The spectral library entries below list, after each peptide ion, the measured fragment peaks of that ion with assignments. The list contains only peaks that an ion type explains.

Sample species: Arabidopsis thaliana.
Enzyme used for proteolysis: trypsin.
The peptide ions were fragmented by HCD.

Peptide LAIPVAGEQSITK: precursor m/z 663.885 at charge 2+
129.102(13) [y1-H2O+]
130.086(9) [y1-NH3+]
147.113(12) [y1+]
157.133(16) [a2+]
185.128(35) [b2+]
248.161(13) [y2+]
268.166(12) [int(PVA)]
515.283(27) [y10++]
576.337(12) [y5+]
582.292(11) [int(PVAGEQ)]
762.404(27) [y7+]
833.436(100) [y8+]
932.504(28) [y9+]
1029.558(95) [y10+]
Confidence in the match: 99%

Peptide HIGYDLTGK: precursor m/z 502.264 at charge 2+
101.107(2) [imm(K)]
110.071(100) [imm(H)]
129.102(26) [y1-H2O+]
130.086(13) [y1-NH3+]
136.075(6) [imm(Y)]
147.112(17) [y1+]
159.076(2) [int(TG)]
186.124(7) [y2-H2O+]
187.108(4) [y2-NH3+]
187.143(3) [int(LT-CO)]
193.097(3) [int(GY-CO)]
201.124(2) [y4-NH3++]
204.134(34) [y2+]
215.140(4) [int(LT)]
221.093(4) [int(GY)]
223.155(100) [a2+]
251.150(33) [b2+]
279.098(5) [int(YD)]
287.174(3) [y3-H2O+]
290.161(5) [b3-H2O+]
305.182(32) [y3+]
308.174(5) [b3+]
330.166(4) [int(DLT)]
336.120(24) [int(GYD)]
418.267(11) [y4+]
443.243(2) [a4+]
449.204(12) [int(IGYD)]
471.238(5) [b4+]
533.296(7) [y5+]
558.264(4) [a5+]
568.251(4) [b5-H2O+]
586.264(32) [b5+]
671.355(5) [a6+]
699.347(6) [b6+]
735.366(3) [y7-H2O+]
753.381(29) [y7+]
866.466(11) [y8+]
Confidence in the match: 99%

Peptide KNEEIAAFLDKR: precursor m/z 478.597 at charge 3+
175.118(44) [y1+]
226.118(8) [b2-NH3+]
266.167(6) [y4++]
303.214(100) [y2+]
339.701(10) [y5++]
354.177(7) [b3-H2O+]
373.136(14) [int(NEE)]
418.241(20) [y3+]
484.208(8) [b4-NH3+]
501.231(21) [b4+]
531.326(28) [y4+]
586.322(6) [a5+]
597.290(10) [b5-NH3+]
614.314(17) [b5+]
678.394(34) [y5+]
685.352(17) [b6+]
749.432(37) [y6+]
756.389(11) [b7+]
820.469(26) [y7+]
Confidence in the match: 99%

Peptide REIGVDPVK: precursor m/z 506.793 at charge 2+
102.055(2) [imm(E)]
112.086(2) [imm(R-NH3)]
129.102(12) [y1-H2O+]
130.086(16) [y1-NH3+]
147.112(23) [y1+]
169.133(11) [int(PV-CO)]
197.128(9) [int(PV)]
246.181(5) [y2+]
269.125(2) [b2-NH3+]
286.151(2) [b2+]
335.681(2) [b6++]
343.234(19) [y3+]
399.234(2) [b3+]
456.257(6) [b4+]
527.330(4) [a5+]
555.323(8) [b5+]
653.322(11) [b6-NH3+]
670.351(100) [b6+]
767.404(5) [b7+]
838.477(9) [a8+]
866.471(4) [b8+]
Confidence in the match: 99%